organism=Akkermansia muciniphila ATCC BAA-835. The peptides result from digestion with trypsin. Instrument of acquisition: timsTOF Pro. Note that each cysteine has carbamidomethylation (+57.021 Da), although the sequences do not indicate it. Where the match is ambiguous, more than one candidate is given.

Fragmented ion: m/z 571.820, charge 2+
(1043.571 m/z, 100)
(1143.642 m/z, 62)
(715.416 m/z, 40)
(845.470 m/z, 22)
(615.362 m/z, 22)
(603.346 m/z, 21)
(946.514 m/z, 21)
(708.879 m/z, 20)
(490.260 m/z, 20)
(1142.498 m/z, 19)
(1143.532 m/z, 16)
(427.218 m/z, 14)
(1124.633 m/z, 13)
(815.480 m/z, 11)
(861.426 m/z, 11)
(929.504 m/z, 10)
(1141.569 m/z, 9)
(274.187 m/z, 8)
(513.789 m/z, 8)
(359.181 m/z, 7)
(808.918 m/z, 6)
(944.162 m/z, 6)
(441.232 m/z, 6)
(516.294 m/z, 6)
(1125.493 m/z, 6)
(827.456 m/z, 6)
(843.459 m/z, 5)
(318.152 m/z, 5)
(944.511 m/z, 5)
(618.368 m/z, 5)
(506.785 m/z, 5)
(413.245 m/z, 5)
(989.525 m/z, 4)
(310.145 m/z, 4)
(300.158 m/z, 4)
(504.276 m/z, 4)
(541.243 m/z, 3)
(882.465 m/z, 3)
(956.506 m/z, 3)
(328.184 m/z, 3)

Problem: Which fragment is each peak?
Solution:
y2 274.187
y4 490.260
y5 603.346
y7 845.470
y8 946.514
y9 1043.571
b4 427.218
y7-H2O 827.456
internal-PTEL 441.232

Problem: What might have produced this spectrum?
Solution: {"VPTELISEVR": 0.99}

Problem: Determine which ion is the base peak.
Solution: m/z 1043.571 is y9: the last 9 residues (PTELISEVR), charge 1+.

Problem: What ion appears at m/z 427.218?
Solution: The peak at m/z 427.218 comes from b4, that is, the first 4 residues (VPTE), charge 1+.